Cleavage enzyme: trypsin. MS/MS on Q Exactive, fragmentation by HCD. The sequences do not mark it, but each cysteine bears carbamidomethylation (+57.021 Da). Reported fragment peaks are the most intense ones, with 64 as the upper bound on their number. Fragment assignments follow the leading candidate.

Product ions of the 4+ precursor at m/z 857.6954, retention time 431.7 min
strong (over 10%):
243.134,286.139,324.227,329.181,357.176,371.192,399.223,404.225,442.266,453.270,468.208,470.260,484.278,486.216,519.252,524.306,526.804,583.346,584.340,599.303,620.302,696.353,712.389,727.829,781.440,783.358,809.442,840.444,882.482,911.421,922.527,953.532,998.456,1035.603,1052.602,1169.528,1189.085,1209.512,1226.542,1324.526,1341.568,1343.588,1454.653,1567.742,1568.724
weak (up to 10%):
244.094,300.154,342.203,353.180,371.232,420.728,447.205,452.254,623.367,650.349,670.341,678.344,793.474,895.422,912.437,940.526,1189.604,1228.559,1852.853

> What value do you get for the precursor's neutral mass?
The calculation (m/z − 1.00728) × 4 returns 3426.752 Da.

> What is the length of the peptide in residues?
Its length is 32 residues.

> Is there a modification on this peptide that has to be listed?
Negative.

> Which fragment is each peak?
ion	m/z
y3+ +TQR	404.225
y4+ +D	519.252
y5+ +T	620.302
y6+ +Y	783.358
y7+ +Q	911.421
y8+ +S	998.456
y10+ +GN	1169.528
y11+ +G	1226.542
y12+ +D	1341.568
y13+ +I	1454.653
y13++	727.829
y14+ +I	1567.742
y17+ +GDI	1852.853
b3+ +AVD	286.139
b4+ +A	357.176
b5+ +L	470.260
b6+ +I	583.346
b7+ +E	712.389
b8+ +Q	840.444
b9+ +L	953.532
b10+ +V	1052.602
y7-H2O++	447.205
y11-NH3+	1209.512
y12-NH3+	1324.526
b5-H2O+	452.254
a4+	329.181
a5+	442.266
internal IE	243.134
internal AGD	244.094
internal DAL	300.154
internal PLL	324.227
internal DII	342.203
internal IEQ-H2O	353.180
internal IEQ	371.192
internal VDAL	399.223
internal PLLE	453.270
internal LIEQ	484.278
internal PLLEA	524.306

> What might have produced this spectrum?
AVDALIEQLVPLLEAGDIIIDGGNSQYTDTQR
Confidence in the match: 0.99

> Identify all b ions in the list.
b3, b4, b5, b6, b7, b8, b9 and b10.

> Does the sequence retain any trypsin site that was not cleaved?
No.

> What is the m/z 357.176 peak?
The peak at m/z 357.176 is the ion b4+, which here means the first 4 residues (AVDA), charge 1+.

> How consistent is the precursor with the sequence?
We calculate m/z 857.6952, so the error is +0.2 ppm.